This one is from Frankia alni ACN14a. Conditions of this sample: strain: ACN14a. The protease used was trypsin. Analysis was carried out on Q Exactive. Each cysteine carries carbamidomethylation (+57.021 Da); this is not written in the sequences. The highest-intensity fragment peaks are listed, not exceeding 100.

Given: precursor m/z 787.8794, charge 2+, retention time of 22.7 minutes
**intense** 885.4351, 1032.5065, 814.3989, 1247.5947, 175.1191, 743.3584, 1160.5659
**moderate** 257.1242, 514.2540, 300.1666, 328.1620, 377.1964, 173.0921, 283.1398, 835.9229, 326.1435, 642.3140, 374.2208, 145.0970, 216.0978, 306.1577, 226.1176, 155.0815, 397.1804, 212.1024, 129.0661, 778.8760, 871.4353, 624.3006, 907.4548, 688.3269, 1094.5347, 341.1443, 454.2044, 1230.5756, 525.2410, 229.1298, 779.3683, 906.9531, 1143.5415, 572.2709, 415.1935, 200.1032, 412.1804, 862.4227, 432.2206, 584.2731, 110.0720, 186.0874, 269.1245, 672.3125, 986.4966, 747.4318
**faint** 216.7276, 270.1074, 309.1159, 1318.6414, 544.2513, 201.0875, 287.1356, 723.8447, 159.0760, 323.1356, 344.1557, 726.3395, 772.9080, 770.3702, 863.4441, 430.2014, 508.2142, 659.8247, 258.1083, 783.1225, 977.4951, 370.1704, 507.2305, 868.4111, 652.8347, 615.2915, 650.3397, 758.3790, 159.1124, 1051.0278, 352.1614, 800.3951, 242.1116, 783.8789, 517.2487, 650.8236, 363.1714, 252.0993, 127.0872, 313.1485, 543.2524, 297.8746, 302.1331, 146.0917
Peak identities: 175.1191 y1 +R; 306.1577 y2 +M; 377.1964 y3 +A; 514.2540 y4 +H; 642.3140 y5 +Q; 743.3584 y6 +T; 814.3989 y7 +A; 885.4351 y8 +A; 1032.5065 y9 +F; 1160.5659 y10 +Q; 1247.5947 y11 +S; 624.3006 y11^2+; 1318.6414 y12 +A; 659.8247 y12^2+; 688.3269 y13^2+ +G; 723.8447 y14^2+ +A; 129.0661 b2 +AG; 200.1032 b3 +A; 257.1242 b4 +G; 328.1620 b5 +A; 415.1935 b6 +S; 543.2524 b7 +Q; 726.3395 y6-17; 868.4111 y8-17; 1143.5415 y10-17; 572.2709 y10-17^2+; 1230.5756 y11-17; 615.2915 y11-18^2+; 397.1804 b6-18; 525.2410 b7-18; 672.3125 b8-18; 229.1298 a4; 300.1666 a5; 778.8760 prec-18^2+; 779.3683 prec-17^2+; 145.0970 internal AT-28; 155.0815 internal AT-18; 159.0760 internal AS; 173.0921 internal AT; 186.0874 internal GAG; 216.0978 internal SQ; 269.1245 internal ASQ-18; 287.1356 internal ASQ; 344.1557 internal GASQ; 110.0720 imm. H
Interpretation: AGAGASQFAATQHAMR
Assignment confidence: 99%
PTMs: none | Molecular formula: C65H103N23O21S | Precursor mass error: +1.5 ppm | Matched intensity: 73% | Bond coverage: 14 of 15 | Source protein: Short-chain type dehydrogenase/reductase (FRAAL6245, Q0RCF7) | Residues: 162-177 | Organism: Frankia alni | Neutral mass: 1573.744 Da | Order taken from the database: A1-G2